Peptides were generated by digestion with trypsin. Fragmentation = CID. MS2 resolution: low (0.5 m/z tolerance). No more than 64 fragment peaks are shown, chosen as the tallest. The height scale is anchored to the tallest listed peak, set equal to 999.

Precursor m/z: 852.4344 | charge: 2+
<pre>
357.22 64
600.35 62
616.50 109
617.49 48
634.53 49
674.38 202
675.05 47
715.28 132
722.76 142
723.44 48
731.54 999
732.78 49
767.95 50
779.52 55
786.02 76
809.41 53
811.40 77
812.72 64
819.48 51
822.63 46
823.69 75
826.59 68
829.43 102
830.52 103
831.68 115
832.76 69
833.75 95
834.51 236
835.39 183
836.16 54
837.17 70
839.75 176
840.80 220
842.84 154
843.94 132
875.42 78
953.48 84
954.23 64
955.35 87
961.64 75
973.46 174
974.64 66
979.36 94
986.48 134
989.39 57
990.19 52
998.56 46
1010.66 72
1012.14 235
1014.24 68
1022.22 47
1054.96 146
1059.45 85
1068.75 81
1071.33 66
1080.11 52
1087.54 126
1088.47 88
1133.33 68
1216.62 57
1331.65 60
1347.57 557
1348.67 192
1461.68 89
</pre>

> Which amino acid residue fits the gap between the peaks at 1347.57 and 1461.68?
Difference 114.11, in line with asparagine (N) (residue mass 114.04).

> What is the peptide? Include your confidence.
IENPYNEEVQDLLK - 0.90

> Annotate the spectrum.
ion	m/z
y5	616.50
y6	715.28
y8	973.46
y9	1087.54
y11	1347.57
y11(2+)	674.38
y12	1461.68
b3	357.22
b8	989.39
b10	1216.62
b11	1331.65
b5-NH3	600.35
b9-NH3	1071.33
y12(2+) or b6	731.54
y5 M+1	617.49
y8 M+1	974.64
y11 M+1	1348.67

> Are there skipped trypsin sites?
None present.

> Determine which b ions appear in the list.
b3, b8, b10 and b11.